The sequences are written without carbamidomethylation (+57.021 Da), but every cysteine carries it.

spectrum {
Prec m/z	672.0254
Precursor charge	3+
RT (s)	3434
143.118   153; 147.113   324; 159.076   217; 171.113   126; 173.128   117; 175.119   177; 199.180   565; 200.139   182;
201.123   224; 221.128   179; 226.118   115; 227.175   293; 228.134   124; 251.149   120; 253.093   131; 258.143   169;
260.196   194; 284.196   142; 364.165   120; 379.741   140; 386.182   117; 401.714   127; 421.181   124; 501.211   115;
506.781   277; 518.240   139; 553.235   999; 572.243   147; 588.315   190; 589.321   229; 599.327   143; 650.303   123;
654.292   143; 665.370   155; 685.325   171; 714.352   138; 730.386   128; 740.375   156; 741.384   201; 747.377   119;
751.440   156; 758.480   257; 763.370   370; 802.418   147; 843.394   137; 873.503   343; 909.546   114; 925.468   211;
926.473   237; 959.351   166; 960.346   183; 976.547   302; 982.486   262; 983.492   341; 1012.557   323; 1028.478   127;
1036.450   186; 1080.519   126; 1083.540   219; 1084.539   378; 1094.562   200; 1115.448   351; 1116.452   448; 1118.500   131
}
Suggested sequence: TFHDALTAGNLDGAKEILK
Probability: 99%
Elemental formula: C89H144N24O29; Mass error: +0.6 ppm; Cleavages seen: 10 of 18; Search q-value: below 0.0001; From protein: Leucine-rich PPR motif-containing protein, mitochondrial (A0A7M7LV84); Position in protein: 1026-1044; Organism: Nasonia vitripennis; Neutral mass: 2013.054 Da; Order not fixed by the main ion series: T1-F2, T7-N10, G13-I17
Interpreted peaks:
- y1, 147.113
- a2, 221.128
- y2, 260.196
- y7^2, 379.741
- b3, 386.182
- b4, 501.211
- b5, 572.243
- y17^3, 589.321
- y13^2, 665.370
- b6, 685.325
- y7, 758.480
- y8, 873.503
- b18-H2O^2, 925.468
- b10, 1028.478

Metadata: The sample was taken from Nasonia vitripennis. Protein digestion was performed with trypsin. For these measurements the instrument was Q Exactive HF.